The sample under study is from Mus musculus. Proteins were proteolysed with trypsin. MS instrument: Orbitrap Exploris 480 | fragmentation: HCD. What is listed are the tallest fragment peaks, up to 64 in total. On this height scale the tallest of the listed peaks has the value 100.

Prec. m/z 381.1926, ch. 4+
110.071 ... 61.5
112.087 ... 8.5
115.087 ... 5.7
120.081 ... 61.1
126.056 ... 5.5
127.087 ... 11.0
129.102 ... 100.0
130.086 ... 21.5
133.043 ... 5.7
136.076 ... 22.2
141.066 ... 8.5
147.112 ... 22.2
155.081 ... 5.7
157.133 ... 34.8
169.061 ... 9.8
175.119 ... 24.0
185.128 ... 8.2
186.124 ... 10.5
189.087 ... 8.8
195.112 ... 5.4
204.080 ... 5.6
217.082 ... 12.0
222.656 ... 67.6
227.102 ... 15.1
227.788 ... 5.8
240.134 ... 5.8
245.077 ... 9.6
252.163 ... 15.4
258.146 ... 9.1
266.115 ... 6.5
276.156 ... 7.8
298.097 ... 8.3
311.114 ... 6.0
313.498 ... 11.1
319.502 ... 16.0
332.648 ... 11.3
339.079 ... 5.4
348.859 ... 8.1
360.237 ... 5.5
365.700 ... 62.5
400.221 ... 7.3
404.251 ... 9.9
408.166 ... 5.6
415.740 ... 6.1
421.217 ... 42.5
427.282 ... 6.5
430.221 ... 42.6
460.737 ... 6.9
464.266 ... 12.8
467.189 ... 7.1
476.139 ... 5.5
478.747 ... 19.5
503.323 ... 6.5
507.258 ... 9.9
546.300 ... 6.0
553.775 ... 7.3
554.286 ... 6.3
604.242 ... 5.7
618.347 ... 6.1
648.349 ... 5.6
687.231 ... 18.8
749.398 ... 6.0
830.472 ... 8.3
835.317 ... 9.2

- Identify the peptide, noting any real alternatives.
  ALAC(cam)HHDVDVKEK [99%]

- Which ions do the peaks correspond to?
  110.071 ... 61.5 [immonium H]
112.087 ... 8.5 [unknown]
115.087 ... 5.7 [unknown]
120.081 ... 61.1 [unknown]
126.056 ... 5.5 [unknown]
127.087 ... 11.0 [unknown]
129.102 ... 100.0 [y1-H2O]
130.086 ... 21.5 [y1-NH3]
133.043 ... 5.7 [immonium C(cam)]
136.076 ... 22.2 [unknown]
141.066 ... 8.5 [unknown]
147.112 ... 22.2 [y1]
155.081 ... 5.7 [unknown]
157.133 ... 34.8 [a2]
169.061 ... 9.8 [unknown]
175.119 ... 24.0 [unknown]
185.128 ... 8.2 [b2]
186.124 ... 10.5 [unknown]
189.087 ... 8.8 [unknown]
195.112 ... 5.4 [unknown]
204.080 ... 5.6 [unknown]
217.082 ... 12.0 [unknown]
222.656 ... 67.6 [unknown]
227.102 ... 15.1 [unknown]
227.788 ... 5.8 [unknown]
240.134 ... 5.8 [unknown]
245.077 ... 9.6 [unknown]
252.163 ... 15.4 [y4(2+)]
258.146 ... 9.1 [y2-H2O]
266.115 ... 6.5 [unknown]
276.156 ... 7.8 [y2]
298.097 ... 8.3 [unknown]
311.114 ... 6.0 [unknown]
313.498 ... 11.1 [unknown]
319.502 ... 16.0 [unknown]
332.648 ... 11.3 [unknown]
339.079 ... 5.4 [unknown]
348.859 ... 8.1 [unknown]
360.237 ... 5.5 [unknown]
365.700 ... 62.5 [unknown]
400.221 ... 7.3 [unknown]
404.251 ... 9.9 [y3]
408.166 ... 5.6 [unknown]
415.740 ... 6.1 [unknown]
421.217 ... 42.5 [unknown]
427.282 ... 6.5 [unknown]
430.221 ... 42.6 [unknown]
460.737 ... 6.9 [unknown]
464.266 ... 12.8 [unknown]
467.189 ... 7.1 [HDVD internal]
476.139 ... 5.5 [unknown]
478.747 ... 19.5 [unknown]
503.323 ... 6.5 [y4]
507.258 ... 9.9 [unknown]
546.300 ... 6.0 [unknown]
553.775 ... 7.3 [y9(2+)]
554.286 ... 6.3 [unknown]
604.242 ... 5.7 [unknown]
618.347 ... 6.1 [y5]
648.349 ... 5.6 [unknown]
687.231 ... 18.8 [unknown]
749.398 ... 6.0 [unknown]
830.472 ... 8.3 [unknown]
835.317 ... 9.2 [unknown]

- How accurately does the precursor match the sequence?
  The m/z calculates to 381.1924, so the error is +0.5 ppm.

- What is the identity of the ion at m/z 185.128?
  The peak at m/z 185.128 is assigned to b2, which represents the first 2 residues (AL), charge 1+.

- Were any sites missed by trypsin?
  Count: 1. Location: after K11.

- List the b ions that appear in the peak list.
  b2.